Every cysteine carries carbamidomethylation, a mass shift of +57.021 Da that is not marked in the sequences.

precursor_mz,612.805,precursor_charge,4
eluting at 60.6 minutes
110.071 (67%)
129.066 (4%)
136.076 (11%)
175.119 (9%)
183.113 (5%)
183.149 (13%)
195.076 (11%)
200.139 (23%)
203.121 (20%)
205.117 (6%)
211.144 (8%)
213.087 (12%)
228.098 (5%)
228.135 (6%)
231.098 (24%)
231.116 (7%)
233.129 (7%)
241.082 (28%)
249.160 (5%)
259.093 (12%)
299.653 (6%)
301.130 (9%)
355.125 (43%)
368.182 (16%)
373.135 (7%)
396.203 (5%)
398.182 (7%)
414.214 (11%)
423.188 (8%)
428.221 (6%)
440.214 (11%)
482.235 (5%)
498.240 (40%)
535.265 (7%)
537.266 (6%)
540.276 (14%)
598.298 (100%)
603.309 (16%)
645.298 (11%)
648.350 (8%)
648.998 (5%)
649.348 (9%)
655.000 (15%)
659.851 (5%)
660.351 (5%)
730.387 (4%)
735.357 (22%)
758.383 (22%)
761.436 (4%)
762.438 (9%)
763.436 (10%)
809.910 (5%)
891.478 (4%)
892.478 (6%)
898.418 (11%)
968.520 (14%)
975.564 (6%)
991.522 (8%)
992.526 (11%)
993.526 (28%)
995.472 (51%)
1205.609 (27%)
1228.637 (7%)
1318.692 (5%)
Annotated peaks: y1 +R = 175.12, y4 +PYY = 598.30, y4++ = 299.65, y5 +H = 735.36, y5++ = 368.18, y6 +Y = 898.42, y7 +P = 995.47, y7++ = 498.24, y9 +PL = 1205.61, y9++ = 603.31, y10 +I = 1318.69, y10++ = 659.85, y12++ +HY = 809.91, y12+++ = 540.28, y16+++ = 655.00, b2 +EE = 259.09, b3 +N = 373.14, b2-H2O = 241.08, b3-H2O = 355.13, a2 = 231.10, internal IP-CO = 183.15, internal NI-CO = 200.14, internal IP = 211.14, internal NI = 228.14, internal HY = 301.13, internal PYH = 398.18, internal HYI = 414.21, imm(H) = 110.07, imm(Y) = 136.08, y10++ isotope = 660.35
Candidate: EENIGTSVHYIPLPYHPYYR, probability 99%
Modifications: none | Calculated monoisotopic mass: 2447.1910 Da | Matched intensity: 67% | Bonds covered: 11 of 19 | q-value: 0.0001 | From protein: Aminotransferase class I/II-fold pyridoxal phosphate-dependent enzyme (GQ588_13320, A0A857DLR6) | Position in protein: 320-339 | Taxon: Dehalobacter restrictus | Precursor neutral mass: 2447.191 Da
Probable second peptide in the scan: MVTEILTQMR [z=2] - b2 = 231.12, y4 = 535.27, y5 = 648.35, y6 = 761.44, y8 = 991.52

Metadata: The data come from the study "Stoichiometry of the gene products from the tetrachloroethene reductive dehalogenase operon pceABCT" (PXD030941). Source organism: Dehalobacter restrictus. The peptides result from digestion with trypsin. The spectra come from Orbitrap Exploris 480, and fragmentation was by HCD.